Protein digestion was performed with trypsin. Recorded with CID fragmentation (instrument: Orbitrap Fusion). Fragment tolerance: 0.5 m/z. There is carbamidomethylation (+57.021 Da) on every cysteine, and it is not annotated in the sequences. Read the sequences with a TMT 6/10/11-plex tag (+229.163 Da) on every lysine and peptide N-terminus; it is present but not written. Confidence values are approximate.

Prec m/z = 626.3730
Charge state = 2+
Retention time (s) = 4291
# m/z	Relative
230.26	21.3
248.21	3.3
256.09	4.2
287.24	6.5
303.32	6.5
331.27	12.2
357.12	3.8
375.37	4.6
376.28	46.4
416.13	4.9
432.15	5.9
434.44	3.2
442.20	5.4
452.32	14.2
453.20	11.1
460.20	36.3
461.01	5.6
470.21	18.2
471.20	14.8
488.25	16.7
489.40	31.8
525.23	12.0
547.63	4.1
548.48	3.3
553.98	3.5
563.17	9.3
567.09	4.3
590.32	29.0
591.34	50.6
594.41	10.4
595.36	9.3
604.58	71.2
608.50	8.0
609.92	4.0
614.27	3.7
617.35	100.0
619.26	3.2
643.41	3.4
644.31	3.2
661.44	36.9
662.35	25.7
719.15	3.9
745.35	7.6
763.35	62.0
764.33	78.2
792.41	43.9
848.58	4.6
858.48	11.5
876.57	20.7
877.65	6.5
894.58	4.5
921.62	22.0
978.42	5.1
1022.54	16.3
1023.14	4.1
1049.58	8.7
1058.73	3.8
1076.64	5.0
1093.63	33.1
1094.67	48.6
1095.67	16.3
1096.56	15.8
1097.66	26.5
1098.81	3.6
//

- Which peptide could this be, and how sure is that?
  - TEMATIK (secure)

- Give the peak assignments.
  303.32 a1; 331.27 b1 or y4^2; 376.28 y1; 442.20 b2-H2O; 452.32 y6-H2O^2; 460.20 b2; 461.01 b2+i; 489.40 y2; 563.17 a3; 590.32 y3; 591.34 b3; 617.35 parent-H2O^2; 643.41 y4-H2O; 661.44 y4; 662.35 b4; 745.35 b5-H2O; 763.35 b5; 792.41 y5; 858.48 b6-H2O; 876.57 b6; 877.65 b6+i; 921.62 y6

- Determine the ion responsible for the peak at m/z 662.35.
  The ion at m/z 662.35 is b4, corresponding to the first 4 residues (TEMA), charge 1+.